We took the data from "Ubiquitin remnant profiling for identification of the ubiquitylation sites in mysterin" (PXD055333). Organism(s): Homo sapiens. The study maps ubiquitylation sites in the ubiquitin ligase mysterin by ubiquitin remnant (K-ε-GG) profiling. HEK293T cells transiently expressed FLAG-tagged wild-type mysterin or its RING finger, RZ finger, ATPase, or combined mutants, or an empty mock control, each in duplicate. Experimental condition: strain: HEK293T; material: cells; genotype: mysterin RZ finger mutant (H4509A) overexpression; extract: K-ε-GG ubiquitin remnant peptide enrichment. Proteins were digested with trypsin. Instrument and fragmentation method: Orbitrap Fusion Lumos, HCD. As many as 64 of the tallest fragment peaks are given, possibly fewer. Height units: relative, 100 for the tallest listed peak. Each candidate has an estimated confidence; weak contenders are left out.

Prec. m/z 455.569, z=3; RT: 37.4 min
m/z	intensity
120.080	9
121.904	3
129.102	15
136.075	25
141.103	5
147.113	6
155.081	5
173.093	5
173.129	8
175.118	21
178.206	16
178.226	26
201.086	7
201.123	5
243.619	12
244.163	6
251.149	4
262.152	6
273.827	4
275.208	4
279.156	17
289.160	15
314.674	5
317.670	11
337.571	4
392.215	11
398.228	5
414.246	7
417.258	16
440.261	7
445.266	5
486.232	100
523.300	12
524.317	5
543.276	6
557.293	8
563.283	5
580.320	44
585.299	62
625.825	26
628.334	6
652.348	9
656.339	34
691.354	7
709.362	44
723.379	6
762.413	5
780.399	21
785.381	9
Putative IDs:
1) VRDDVAEYK[GG]R, probability 99%
Modified residues: a diglycine remnant of ubiquitin on K9
Calculated mass: 1363.6844 Da
Matched intensity: 59%
Bonds covered: 6 of 9
Peak labels: y1 +R = 175.118 | y2 +K[GG] = 417.258 | y3 +Y = 580.320 | y4 +E = 709.362 | y5 +A = 780.399 | b4 = 486.232 | b4 2+ = 243.619 | b5 +V = 585.299 | b6 +A = 656.339 | b7 +E = 785.381 | y4-H2O = 691.354 | b2-NH3 2+ = 120.080 | internal AE-CO = 173.093 | internal AE = 201.086 | immonium Y = 136.075